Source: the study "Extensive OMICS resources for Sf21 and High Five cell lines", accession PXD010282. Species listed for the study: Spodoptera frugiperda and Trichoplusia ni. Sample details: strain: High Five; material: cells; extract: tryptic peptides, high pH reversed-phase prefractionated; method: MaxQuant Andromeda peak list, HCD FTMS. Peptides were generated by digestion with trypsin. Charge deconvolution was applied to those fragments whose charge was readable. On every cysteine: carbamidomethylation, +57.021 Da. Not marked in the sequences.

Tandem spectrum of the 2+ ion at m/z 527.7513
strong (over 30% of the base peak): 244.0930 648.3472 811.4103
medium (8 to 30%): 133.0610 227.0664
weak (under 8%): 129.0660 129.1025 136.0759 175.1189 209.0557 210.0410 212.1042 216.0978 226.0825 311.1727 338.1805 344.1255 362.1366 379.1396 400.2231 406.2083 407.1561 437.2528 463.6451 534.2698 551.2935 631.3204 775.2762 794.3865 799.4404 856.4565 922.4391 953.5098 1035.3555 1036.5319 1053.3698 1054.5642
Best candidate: DQYPNVYR (99%)
PTMs: none | Molecular formula: C47H67N13O15 | Monoisotopic mass: 1053.4880 Da | Precursor mass error: +0.1 ppm | Share of listed intensity explained: 82% | Bonds covered: 6 of 7 | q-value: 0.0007 | Precursor neutral mass: 1053.488 Da | Stretches of unproven order: D1-Q2
Labelled peaks:
ion	m/z
y5	648.35
y6	811.41
b2	244.09
b2-NH3	227.07
Y immonium	136.08
y4	551.29
b2-H2O	226.08
y1	175.12
a2	216.10
y5-NH3	631.32
y6 2+	406.21
y6-NH3	794.39
y2	338.18
internal PN	212.10
internal PNV	311.17
y3	437.25
b3	407.16
y7-NH3	922.44
y4-NH3	534.27